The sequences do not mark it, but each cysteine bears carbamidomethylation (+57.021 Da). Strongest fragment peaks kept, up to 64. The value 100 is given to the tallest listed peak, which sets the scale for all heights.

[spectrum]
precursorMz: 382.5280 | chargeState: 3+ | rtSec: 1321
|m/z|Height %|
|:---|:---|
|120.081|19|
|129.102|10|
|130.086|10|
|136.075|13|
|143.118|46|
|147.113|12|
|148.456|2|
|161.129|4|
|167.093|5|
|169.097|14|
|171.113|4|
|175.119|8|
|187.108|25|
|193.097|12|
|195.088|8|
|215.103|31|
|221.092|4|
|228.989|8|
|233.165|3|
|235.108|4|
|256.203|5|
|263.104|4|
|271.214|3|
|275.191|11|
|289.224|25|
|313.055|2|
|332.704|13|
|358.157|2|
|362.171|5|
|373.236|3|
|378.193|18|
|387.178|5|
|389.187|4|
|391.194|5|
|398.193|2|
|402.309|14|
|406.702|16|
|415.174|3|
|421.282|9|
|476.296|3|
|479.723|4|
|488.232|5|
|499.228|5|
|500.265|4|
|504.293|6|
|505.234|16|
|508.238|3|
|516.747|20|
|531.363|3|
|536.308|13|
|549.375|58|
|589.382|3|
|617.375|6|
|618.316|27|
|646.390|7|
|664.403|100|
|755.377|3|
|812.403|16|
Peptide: LGYGHLNSER
Est. probability: 99%
Next best: none
Precursor mass error: -0.3 ppm
Share of listed intensity explained: 30%
Backbone bonds with an ion: 8 of 9
Neutral mass: 1144.562 Da
Order taken from the database: S8-E9
Peak labels:
- 136.075: Y immonium
- 143.118: a2
- 171.113: b2
- 175.119: y1
- 378.193: b7²⁺
- 391.194: b4
- 398.193: y7-NH3²⁺
- 406.702: y7²⁺
- 479.723: y8-NH3²⁺
- 488.232: y8²⁺
- 505.234: y4
- 508.238: y9-NH3²⁺
- 516.747: y9²⁺
- 618.316: y5
- 755.377: b7
- 812.403: y7

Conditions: Recorded for this sample: organism: Metallosphaera javensis; material: whole cells; treatment: none (host monoculture). The enzyme used for digestion was trypsin. Fragmentation was carried out by HCD, with Orbitrap Exploris 480 as the instrument.